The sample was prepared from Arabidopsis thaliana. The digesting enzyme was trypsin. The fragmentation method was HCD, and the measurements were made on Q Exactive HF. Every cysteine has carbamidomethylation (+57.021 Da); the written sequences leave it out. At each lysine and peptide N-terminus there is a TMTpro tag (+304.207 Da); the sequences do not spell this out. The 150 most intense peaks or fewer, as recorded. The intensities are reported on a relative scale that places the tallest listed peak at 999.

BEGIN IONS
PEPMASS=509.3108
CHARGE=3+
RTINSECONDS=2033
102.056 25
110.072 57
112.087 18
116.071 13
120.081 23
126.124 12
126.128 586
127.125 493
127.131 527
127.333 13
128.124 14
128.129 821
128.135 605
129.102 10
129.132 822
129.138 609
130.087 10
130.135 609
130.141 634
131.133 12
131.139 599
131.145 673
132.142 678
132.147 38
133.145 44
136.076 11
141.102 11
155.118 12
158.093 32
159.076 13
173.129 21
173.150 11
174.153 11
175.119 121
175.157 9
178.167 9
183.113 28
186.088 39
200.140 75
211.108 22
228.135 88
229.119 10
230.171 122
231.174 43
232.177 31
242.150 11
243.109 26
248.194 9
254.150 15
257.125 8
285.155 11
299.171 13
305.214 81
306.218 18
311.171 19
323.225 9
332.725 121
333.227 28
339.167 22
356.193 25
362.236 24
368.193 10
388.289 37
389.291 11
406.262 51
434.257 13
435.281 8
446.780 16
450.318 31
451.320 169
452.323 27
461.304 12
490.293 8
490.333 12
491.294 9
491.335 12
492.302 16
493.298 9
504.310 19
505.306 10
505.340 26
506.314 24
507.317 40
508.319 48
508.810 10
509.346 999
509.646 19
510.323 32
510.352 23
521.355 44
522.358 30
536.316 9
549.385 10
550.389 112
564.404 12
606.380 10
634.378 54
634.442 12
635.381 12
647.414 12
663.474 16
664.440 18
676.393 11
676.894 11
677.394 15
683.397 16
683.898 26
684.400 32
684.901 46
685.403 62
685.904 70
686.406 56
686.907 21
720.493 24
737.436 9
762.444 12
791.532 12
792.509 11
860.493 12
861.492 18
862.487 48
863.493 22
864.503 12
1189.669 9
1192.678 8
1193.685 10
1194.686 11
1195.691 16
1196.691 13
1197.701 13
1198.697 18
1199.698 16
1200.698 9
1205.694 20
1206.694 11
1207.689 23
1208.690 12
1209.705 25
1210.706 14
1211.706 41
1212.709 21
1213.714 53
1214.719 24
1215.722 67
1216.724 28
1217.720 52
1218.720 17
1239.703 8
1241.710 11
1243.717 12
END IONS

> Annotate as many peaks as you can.
175.119 -> y1, 664.440 -> y3, 332.725 -> y3++, 446.780 -> y5++, 406.262 -> b1, 634.378 -> b3, 862.487 -> b5, 158.093 -> y1-NH3, 647.414 -> y3-NH3, 762.444 -> y4-NH3, 606.380 -> a3, 102.056 -> immonium E, 112.087 -> immonium R-NH3, 305.214 -> intact tag, 126.124 -> reporter, 126.128 -> reporter, 127.125 -> reporter, 127.131 -> reporter, 128.124 -> reporter, 128.129 -> reporter, 128.135 -> reporter, 129.132 -> reporter, 129.138 -> reporter, 130.135 -> reporter, 130.141 -> reporter, 131.133 -> reporter, 131.139 -> reporter, 131.145 -> reporter, 132.142 -> reporter, 132.147 -> reporter, 133.145 -> reporter, 306.218 -> intact tag M+1, 333.227 -> y3++ M+1, 635.381 -> b3 M+1, 863.493 -> b5 M+1, 864.503 -> b5 M+2

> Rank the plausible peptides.
1. TVELDGKR	good

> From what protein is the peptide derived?
Ras-related protein RABE1d (RABE1D, Q9LZD4), residues 56 to 63; the same sequence is also encoded elsewhere (other genes: 1).

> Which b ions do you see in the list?
b1, b3 and b5.

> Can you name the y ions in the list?
y1, y3 and y5.